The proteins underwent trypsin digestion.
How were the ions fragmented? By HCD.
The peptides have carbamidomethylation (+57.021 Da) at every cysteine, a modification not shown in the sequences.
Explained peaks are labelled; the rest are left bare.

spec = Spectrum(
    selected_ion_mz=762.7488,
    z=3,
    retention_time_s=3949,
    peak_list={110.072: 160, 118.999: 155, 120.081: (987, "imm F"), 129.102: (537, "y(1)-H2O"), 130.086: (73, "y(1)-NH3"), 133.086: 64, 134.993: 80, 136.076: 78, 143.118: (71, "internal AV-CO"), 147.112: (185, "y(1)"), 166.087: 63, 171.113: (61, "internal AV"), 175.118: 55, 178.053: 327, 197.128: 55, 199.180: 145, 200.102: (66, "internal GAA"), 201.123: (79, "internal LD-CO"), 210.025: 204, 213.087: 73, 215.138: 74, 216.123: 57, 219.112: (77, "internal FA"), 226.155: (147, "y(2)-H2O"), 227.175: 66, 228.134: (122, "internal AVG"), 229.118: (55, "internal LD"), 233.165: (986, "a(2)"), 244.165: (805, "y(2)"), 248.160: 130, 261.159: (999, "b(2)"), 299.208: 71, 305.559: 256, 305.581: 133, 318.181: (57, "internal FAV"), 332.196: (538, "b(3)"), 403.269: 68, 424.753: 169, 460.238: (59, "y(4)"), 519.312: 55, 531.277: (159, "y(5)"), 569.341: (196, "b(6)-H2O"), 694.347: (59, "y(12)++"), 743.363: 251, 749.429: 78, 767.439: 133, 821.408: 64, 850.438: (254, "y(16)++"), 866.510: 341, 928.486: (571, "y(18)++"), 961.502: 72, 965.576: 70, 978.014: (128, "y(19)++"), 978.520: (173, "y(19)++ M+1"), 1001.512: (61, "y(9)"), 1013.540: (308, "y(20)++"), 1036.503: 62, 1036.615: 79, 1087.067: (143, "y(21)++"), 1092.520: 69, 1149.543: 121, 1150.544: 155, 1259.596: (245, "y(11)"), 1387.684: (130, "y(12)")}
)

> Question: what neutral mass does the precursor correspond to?
2285.225 Da, found by subtracting 1.00728 from the m/z and multiplying the difference by 3.

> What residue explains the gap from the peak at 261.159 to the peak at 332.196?
Subtraction gives 71.037, which matches the residue mass of alanine (A) (71.037).

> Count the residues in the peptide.
It has 22 residues.

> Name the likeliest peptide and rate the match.
IFAVGVGAALKEELDEIASEPK
Assignment confidence: 99%

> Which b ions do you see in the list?
b2 and b3.

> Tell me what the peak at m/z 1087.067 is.
What appears at m/z 1087.067 is y(21)++, namely the last 21 residues (FAVGVGAALKEELDEIASEPK), charge 2+.

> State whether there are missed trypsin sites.
1: after K11.

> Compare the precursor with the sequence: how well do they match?
A theoretical m/z of 762.7458 puts the error at +4.0 ppm.